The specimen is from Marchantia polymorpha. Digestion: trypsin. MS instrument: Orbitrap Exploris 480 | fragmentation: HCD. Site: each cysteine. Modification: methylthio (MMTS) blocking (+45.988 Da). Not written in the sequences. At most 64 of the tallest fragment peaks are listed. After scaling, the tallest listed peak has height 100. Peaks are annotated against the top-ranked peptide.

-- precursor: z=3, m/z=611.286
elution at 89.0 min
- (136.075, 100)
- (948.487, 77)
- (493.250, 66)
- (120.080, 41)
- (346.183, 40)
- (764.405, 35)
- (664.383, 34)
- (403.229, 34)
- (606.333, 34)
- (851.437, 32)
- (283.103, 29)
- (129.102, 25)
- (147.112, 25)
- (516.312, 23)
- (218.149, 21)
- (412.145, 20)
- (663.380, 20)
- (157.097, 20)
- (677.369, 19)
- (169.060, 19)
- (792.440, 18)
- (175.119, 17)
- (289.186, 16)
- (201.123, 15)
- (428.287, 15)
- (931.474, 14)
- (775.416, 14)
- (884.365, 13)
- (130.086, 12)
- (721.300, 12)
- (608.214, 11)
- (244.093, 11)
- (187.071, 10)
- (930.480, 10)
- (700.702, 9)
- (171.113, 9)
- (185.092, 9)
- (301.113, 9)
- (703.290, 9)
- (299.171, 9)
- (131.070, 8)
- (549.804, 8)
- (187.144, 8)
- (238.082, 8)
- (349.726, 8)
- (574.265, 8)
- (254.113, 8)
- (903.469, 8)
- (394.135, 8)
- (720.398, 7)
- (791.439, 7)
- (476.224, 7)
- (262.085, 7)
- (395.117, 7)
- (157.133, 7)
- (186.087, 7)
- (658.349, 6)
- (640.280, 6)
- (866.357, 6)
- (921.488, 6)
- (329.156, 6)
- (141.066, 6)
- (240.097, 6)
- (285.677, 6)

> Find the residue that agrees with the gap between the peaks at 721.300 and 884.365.
That is a gap of 163.065, so it matches tyrosine (Y) (residue mass 163.063).

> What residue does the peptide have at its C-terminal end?
Arginine (R)

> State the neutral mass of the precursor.
Computed: 1830.836 Da. Method: (m/z − 1.00728) × 3.

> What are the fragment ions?
175.119: y1 +R | 346.183: y3 +GN | 493.250: y4 +F | 606.333: y5 +L | 677.369: y6 +A | 764.405: y7 +S | 851.437: y8 +S | 948.487: y9 +P | 171.113: b2 +LG | 574.265: b6 | 721.300: b7 +M[+15.9949] | 884.365: b8 +Y | 329.156: y3-17 | 476.224: y4-17 | 930.480: y9-18 | 703.290: b7-18 | 866.357: b8-18 | 157.097: internal PS-28 | 185.092: internal PS | 262.085: internal NM[+15.9949] | 120.080: imm(F) | 136.075: imm(Y)

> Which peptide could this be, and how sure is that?
- LGMGTNM[+15.9949]YPSSALFGNR: strong
- LGM[+15.9949]GTNMYPSSALFGNR: very weak